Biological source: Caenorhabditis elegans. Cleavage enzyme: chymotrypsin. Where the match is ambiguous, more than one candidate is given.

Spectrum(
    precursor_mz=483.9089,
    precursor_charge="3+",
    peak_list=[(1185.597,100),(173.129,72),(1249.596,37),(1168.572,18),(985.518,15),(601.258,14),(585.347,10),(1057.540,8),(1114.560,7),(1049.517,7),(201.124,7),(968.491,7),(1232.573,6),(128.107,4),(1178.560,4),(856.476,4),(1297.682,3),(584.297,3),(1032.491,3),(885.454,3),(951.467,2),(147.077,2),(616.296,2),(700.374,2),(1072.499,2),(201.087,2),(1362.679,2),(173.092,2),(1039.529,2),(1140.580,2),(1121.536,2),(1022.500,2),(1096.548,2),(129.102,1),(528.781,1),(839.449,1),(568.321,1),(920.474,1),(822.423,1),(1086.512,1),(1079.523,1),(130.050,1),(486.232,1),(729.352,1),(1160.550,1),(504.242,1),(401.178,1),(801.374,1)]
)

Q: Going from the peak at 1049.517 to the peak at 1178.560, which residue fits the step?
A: Gap of 129.043 observed, consistent with residue mass 129.043 for glutamate (E).

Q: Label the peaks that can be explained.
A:
| m/z | ion |
|---|---|
| 147.077 | y1 |
| 920.474 | y7 |
| 1049.517 | y8 |
| 1178.560 | y9 |
| 1249.596 | y10 |
| 1362.679 | y11 |
| 201.124 | b2 |
| 801.374 | b7 |
| 130.050 | y1-NH3 |
| 201.087 | y2-NH3 |
| 585.347 | y5-CH4SO |
| 700.374 | y6-CH4SO |
| 856.476 | y7-CH4SO |
| 985.518 | y8-CH4SO |
| 1032.491 | y8-NH3 |
| 1114.560 | y9-CH4SO |
| 1160.550 | y9-H2O |
| 1185.597 | y10-CH4SO |
| 1232.573 | y10-NH3 |
| 616.296 | y10-H2O++ |
| 173.129 | a2 |
| 401.178 | internal-ERD |
| 486.232 | internal-AEER |

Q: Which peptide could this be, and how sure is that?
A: SIAEERDKRM(+15.99)AQ [99%]

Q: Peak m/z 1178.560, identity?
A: The identity of the m/z 1178.560 peak is y9: the last 9 residues (EERDKRMAQ), charge 1+.